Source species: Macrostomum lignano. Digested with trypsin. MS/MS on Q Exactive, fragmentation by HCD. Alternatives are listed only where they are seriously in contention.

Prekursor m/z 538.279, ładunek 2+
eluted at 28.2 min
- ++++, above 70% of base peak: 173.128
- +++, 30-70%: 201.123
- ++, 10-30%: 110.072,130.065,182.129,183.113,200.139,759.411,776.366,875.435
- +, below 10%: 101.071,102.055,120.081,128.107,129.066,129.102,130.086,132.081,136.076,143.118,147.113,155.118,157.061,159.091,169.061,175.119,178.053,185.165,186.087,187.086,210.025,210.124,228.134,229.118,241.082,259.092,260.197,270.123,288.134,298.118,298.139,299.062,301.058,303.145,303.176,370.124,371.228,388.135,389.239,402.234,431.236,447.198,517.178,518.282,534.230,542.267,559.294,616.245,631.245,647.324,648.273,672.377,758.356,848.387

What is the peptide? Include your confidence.
SLVEEEELK (99%)

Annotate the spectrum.
E immonium 102.06
y(1)-18 129.10
y(1)-17 130.09
y(1) 147.11
a(2) 173.13
b(2)-18 183.11
b(2) 201.12
int. VE 229.12
int. EE-18 241.08
int. EE 259.09
y(2) 260.20
int. EEE-18 370.12
y(3)-18 371.23
int. EEE 388.14
y(3) 389.24
int. EEEE 517.18
y(4) 518.28
y(5) 647.32
y(6)-18 758.36
y(6) 776.37
y(7) 875.44

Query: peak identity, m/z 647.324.
m/z 647.324 is identified as y(5), representing the last 5 residues (EEELK), charge 1+.